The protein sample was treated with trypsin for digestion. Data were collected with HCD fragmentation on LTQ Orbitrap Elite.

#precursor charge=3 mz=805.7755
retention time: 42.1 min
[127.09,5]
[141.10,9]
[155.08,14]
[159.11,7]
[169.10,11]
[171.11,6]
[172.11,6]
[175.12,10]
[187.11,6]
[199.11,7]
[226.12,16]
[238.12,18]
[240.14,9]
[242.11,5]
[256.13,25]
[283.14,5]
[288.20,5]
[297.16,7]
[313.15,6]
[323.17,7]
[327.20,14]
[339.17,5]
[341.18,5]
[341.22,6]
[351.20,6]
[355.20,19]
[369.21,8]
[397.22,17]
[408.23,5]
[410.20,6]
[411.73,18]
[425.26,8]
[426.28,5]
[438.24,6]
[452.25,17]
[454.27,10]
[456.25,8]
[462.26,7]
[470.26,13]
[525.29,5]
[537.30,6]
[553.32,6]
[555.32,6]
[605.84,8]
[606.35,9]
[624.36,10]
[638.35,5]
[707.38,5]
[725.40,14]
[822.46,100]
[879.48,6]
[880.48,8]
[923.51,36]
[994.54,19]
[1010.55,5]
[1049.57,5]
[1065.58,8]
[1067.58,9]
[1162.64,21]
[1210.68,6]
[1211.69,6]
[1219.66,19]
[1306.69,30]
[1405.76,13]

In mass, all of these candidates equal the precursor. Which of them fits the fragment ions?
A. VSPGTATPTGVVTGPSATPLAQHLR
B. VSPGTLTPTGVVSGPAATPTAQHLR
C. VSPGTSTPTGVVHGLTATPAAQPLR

B, sequence VSPGTLTPTGVVSGPAATPTAQHLR. b and y ions that find a matching peak: 8 for A, 20 for B and 4 for C.

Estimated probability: 98%
Fragment assignments: 175.12 [y1] | 288.20 [y2] | 425.26 [y3] | 553.32 [y4] | 624.36 [y5] | 822.46 [y7] | 411.73 [y7++] | 923.51 [y8] | 462.26 [y8++] | 994.54 [y9] | 1065.58 [y10] | 1162.64 [y11] | 1219.66 [y12] | 1306.69 [y13] | 1405.76 [y14] | 880.48 [y18++] | 187.11 [b2] | 341.18 [b4] | 555.32 [b6] | 1010.55 [b11] | 169.10 [b2-H2O] | 323.17 [b4-H2O] | 537.30 [b6-H2O] | 638.35 [b7-H2O] | 159.11 [a2] | 127.09 [int(PG-CO)] | 155.08 [int(PG)] | 171.11 [int(TP-CO)] | 199.11 [int(TP)] | 226.12 [int(GPA)] | 238.12 [int(PGT-H2O)] | 240.14 [int(PAA)] | 242.11 [int(SPG)] | 256.13 [int(PGT)] | 297.16 [int(GPAA)] | 313.15 [int(SGPA)] | 355.20 [int(PTGV)] | 369.21 [int(PGTL)] | 438.24 [int(PAATP)] | 454.27 [int(PTGVV)] | 470.26 [int(PGTLT)]